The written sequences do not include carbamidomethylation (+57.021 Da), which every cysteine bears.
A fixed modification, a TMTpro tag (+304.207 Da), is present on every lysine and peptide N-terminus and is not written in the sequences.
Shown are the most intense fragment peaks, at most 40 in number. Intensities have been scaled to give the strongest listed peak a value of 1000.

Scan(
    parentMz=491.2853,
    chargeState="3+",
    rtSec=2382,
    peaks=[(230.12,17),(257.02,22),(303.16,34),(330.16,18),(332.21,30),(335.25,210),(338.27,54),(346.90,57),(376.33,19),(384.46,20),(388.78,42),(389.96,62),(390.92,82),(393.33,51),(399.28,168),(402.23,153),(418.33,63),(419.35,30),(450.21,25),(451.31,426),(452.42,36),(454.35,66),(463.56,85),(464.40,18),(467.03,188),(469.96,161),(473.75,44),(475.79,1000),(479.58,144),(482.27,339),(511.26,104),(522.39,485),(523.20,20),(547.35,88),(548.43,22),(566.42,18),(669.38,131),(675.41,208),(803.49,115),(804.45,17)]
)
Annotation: 335.25 y3++, 393.33 b4-H2O++, 399.28 y4++, 402.23 b4++, 418.33 b1+, 451.31 y1+, 452.42 y1+ 13C, 463.56 y5++, 467.03 b5-H2O++, 475.79 b5++, 511.26 b6++, 522.39 y2+, 523.20 y2+ 13C, 547.35 b2+, 548.43 b2+ 13C, 669.38 y3+, 675.41 b3+, 803.49 b4+, 804.45 b4+ 13C
Assignment: LEQQM(+15.99)AK
Certainty: high
Modifications: oxidation on M5
Molecular formula: C51[13C]14H112N12[15N]4O19S
Precursor mass error: -1.4 ppm
Explained intensity: 73%
Backbone bonds with an ion: 6 of 6
Protein match: Coronin-1C (CORO1C, Q9ULV4)
Taxon: Homo sapiens
Stretches of unproven order: none

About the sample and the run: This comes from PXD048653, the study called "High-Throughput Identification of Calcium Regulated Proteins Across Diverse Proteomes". Taxon: Homo sapiens. Recorded for this sample: strain: HEK293T; material: cell lysate, soluble fraction after heating; treatment: thermal gradient 42-62 °C (PISA); fraction: 3. The sample was digested using trypsin. Run on Orbitrap Eclipse, fragmented with CID. The fragment scans are low resolution (about ±0.5 m/z).